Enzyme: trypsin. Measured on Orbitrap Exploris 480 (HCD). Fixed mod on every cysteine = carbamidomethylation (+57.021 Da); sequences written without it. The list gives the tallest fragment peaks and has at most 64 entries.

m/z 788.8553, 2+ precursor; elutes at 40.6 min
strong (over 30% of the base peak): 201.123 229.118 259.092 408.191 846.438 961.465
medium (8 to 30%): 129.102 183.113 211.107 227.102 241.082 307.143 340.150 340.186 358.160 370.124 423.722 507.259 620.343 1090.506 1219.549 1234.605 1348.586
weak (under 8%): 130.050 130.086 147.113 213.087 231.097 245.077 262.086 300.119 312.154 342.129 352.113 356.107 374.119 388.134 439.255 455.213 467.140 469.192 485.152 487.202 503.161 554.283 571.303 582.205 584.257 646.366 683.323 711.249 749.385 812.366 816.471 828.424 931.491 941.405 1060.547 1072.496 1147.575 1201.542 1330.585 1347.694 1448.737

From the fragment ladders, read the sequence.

The precursor appears at m/z 788.8553 with charge 2+; its neutral mass is 1575.696 Da.

y ladder as read from the C-terminus, with water plus a proton (19.018) as the base:
y1 147.113: +128.095 = K
y2 307.143: +160.030 = C(+57.02)
y3 408.191: +101.048 = T
y4 507.259: +99.068 = V
y5 620.343: +113.084 = L/I
y6 749.385: +129.042 = E
y7 846.438: +97.053 = P
y8 961.465: +115.027 = D
y9 1090.506: +129.041 = E
y10 1219.549: +129.043 = E
y11 1348.586: +129.037 = E
Remaining mass between the last y ion and MH+: 228.12 = a gap that fits D + L/I, or E + V (order open)

b ladder from the N-terminus, baseline proton = 1.007:
b2 229.118: +228.111 = a gap that fits D + L/I, or E + V, or M + P (order open)
b3 358.160: +129.042 = E
b4 487.202: +129.042 = E

Partial sequence: {228.111}EEEDPELVTCK. L stands for leucine or isoleucine, which have the same mass.

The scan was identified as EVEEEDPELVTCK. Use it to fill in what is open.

Gap 228.111 -> EV (228.111)
The peptide's calculated mass is 1575.697 Da.

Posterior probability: 99%
Peaks accounted for: y1-H2O 129.102, y1-NH3 130.086, y1 147.113, a2 201.123, b2-H2O 211.107, int DP 213.087, int PE 227.102, b2 229.118, int EE-CO 231.097, int EE-H2O 241.082, int ED 245.077, int EE 259.092, int TC 262.086, y2 307.143, b3-H2O 340.150, int PEL 340.186, int EDP 342.129, int EED-H2O 356.107, b3 358.160, int EEE-H2O 370.124, int EED 374.119, int EEE 388.134, y3 408.191, y7++ 423.722, int PELV 439.255, int DPEL 455.213, b4-H2O 469.192, b4 487.202, int EEED 503.161, y4 507.259, y5 620.343, y6 749.385, y7-H2O 828.424, y7 846.438, y8 961.465, y9-H2O 1072.496, y9 1090.506, y10-H2O 1201.542, y10 1219.549, y11-H2O 1330.585, y11 1348.586